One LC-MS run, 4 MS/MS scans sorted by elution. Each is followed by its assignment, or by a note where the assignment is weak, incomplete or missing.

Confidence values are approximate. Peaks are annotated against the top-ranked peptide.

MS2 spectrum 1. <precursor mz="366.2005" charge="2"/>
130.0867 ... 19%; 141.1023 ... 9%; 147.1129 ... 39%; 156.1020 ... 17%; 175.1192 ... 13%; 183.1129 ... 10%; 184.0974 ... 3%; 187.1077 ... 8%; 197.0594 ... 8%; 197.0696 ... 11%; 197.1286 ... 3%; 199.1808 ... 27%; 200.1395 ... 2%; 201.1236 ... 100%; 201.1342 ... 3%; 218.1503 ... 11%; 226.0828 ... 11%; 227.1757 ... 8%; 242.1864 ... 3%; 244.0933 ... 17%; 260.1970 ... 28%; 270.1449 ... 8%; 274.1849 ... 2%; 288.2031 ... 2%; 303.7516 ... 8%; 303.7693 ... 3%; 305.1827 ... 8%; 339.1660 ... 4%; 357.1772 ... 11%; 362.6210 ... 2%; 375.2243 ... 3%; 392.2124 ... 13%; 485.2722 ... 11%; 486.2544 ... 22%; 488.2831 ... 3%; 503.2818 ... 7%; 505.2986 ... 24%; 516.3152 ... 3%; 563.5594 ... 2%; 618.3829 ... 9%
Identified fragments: -
Interpretation: unassigned

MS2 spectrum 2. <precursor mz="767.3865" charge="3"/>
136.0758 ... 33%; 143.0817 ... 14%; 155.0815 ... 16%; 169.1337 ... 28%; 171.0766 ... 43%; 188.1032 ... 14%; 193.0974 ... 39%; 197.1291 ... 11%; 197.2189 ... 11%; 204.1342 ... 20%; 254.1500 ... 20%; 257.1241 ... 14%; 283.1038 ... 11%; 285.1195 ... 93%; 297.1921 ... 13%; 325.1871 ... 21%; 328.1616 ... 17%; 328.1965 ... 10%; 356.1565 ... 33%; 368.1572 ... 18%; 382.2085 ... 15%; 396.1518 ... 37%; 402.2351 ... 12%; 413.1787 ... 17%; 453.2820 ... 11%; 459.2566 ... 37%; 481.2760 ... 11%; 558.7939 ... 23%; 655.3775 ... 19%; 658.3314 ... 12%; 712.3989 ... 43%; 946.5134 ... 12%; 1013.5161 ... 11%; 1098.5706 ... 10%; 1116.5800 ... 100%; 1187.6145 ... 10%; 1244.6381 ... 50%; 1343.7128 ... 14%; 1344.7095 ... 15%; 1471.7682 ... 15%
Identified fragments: -
Interpretation: none found

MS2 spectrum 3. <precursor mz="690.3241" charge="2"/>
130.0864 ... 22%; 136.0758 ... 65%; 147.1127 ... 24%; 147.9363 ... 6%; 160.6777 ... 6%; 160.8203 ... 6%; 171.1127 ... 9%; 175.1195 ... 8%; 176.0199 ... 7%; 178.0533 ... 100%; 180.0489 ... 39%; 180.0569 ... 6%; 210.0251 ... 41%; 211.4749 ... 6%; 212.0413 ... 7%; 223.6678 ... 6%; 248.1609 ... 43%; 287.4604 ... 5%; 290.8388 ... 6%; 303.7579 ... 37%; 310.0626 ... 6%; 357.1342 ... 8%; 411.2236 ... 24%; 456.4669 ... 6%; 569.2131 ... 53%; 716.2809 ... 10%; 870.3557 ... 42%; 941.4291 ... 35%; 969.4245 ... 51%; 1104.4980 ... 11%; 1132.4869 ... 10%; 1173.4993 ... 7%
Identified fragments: -
Interpretation: no reliable match

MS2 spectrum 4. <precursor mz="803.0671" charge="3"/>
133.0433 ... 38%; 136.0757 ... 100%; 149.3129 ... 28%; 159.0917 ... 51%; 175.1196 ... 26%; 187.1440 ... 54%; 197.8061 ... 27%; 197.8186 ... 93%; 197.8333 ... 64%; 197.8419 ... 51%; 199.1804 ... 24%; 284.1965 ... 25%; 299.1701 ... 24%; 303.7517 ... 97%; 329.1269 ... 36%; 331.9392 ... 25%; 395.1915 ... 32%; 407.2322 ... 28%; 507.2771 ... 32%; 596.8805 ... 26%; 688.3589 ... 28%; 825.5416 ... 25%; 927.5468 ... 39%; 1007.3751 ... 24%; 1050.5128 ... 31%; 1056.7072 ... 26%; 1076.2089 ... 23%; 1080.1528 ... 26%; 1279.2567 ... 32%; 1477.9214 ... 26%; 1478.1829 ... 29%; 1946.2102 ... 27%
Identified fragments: -
Interpretation: unidentified

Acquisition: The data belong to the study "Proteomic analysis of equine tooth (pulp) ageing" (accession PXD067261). Source species: Equus caballus. Recorded for this sample: material: dental pulp of cheek tooth; extract: guanidine hydrochloride extract. Digested with trypsin. Note that the instrument was Q Exactive HF.